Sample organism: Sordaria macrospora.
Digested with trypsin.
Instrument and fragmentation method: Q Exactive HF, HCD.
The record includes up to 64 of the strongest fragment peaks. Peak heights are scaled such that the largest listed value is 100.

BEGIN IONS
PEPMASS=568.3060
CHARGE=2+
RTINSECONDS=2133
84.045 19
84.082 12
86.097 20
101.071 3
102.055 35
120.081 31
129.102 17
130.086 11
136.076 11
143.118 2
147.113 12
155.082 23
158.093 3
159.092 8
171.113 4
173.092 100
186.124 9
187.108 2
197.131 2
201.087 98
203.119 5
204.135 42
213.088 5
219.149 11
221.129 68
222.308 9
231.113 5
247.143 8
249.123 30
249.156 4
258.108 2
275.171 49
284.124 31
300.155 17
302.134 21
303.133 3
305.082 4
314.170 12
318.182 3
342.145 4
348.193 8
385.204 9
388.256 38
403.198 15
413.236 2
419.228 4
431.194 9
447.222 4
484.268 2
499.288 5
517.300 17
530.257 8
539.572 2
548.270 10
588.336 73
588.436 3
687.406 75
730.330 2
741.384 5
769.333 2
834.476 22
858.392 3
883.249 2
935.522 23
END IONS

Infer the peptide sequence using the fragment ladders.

The precursor has m/z 568.3060 and charge 2+, which gives a neutral mass of 1134.597 Da.

Beginning at water plus a proton (19.018), read the y ions from the C-terminus:
y1 147.113: +128.095 = K
y2 204.135: +57.022 = G
y3 275.171: +71.036 = A
y4 388.256: +113.085 = L/I
y5 517.300: +129.044 = E
y6 588.336: +71.036 = A
y7 687.406: +99.070 = V
y8 834.476: +147.070 = F
y9 935.522: +101.046 = T
From the last y ion up to MH+: 200.08 = possibly A + E (order not shown)

b series | from N-terminus | start H+ (1.007):
b2 201.087: +200.080 = possibly A + E (order not shown)
b3 302.134: +101.047 = T
b5 548.270: +246.136 = possibly F + V (order not shown)

From these steps alone: [gap 200.080]TFVAELAGK. L is written for L/I.

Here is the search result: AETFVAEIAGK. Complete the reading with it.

200.080 = AE (calculated 200.080)
Whole peptide: calculated 1134.592 Da, measured 1134.597.

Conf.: confident, 99%
Labelled peaks: 84.045 immonium E-H2O, 84.082 immonium K-NH3, 86.097 immonium L/I, 102.055 immonium E, 120.081 immonium F, 129.102 y1-H2O, 130.086 y1-NH3, 143.118 int. VA-CO, 147.113 y1, 171.113 int. VA, 173.092 a2, 186.124 y2-H2O, 187.108 y2-NH3, 201.087 b2, 204.135 y2, 219.149 int. FV-CO, 221.129 int. TF-CO, 231.113 int. TF-H2O, 247.143 int. FV, 249.123 int. TF, 275.171 y3, 284.124 b3-H2O, 300.155 int. VAE, 302.134 b3, 314.170 int. AEI, 318.182 int. FVA, 348.193 int. TFV, 388.256 y4, 419.228 int. TFVA, 431.194 b4-H2O, 447.222 int. FVAE, 499.288 y5-H2O, 517.300 y5, 530.257 b5-H2O, 548.270 b5, 588.336 y6, 687.406 y7, 834.476 y8, 935.522 y9